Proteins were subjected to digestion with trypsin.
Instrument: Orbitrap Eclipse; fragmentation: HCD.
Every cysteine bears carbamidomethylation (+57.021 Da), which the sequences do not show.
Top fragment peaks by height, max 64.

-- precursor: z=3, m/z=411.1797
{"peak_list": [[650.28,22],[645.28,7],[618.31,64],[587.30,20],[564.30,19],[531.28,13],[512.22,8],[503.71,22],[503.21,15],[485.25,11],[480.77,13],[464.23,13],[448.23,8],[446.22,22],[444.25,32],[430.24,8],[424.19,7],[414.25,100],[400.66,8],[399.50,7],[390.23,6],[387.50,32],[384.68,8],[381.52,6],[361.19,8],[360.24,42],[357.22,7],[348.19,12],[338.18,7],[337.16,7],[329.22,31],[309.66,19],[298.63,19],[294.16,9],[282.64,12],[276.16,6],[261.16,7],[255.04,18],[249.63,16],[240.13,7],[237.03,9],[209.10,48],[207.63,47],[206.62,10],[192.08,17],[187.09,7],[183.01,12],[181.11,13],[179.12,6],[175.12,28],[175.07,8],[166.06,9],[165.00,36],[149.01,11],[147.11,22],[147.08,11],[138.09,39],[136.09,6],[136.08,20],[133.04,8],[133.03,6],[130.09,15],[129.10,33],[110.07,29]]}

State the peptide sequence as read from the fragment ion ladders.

For precursor m/z 411.1797 and charge 3+: neutral mass 1230.517 Da.

y series, read from the C-terminus, starting from water plus a proton (19.018):
y1 147.11: +128.09 = K
y2 261.16: +114.05 = N
y3 348.19: +87.03 = S
y4 485.25: +137.06 = H
y5 645.28: +160.03 = C(+57.02)
MH+ exceeds the last y ion by 586.24, corresponding to a stretch that the mass alone does not identify

Series: b; read from: N-terminus; start: a proton (1.007):
b2 209.10: +208.09 = a gap that could be A + H
b3 337.16: +128.06 = Q
b4 424.19: +87.03 = S

Between the cleavages of b 424.19 and y 645.28, by the precursor mass: 163.06 = Y

These steps get as far as (208.09 Da)QSYCHSNK, leaving the gaps open.

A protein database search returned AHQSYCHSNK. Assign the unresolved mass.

AH weighs 208.096, for the gap of 208.09.
The whole peptide comes to 1230.520 Da, against 1230.517 measured.

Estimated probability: 99%
Fragment annotation: y1+ at 147.11, y2+ at 261.16, y3+ at 348.19, y4+ at 485.25, y5+ at 645.28, y8++ at 512.22, y9+++ at 387.50, b2+ at 209.10, b3+ at 337.16, b4+ at 424.19, y1-H2O+ at 129.10, y1-NH3+ at 130.09, y8-H2O++ at 503.21, y8-NH3++ at 503.71, a2+ at 181.11, imm H at 110.07, imm C(cam) at 133.04, imm Y at 136.08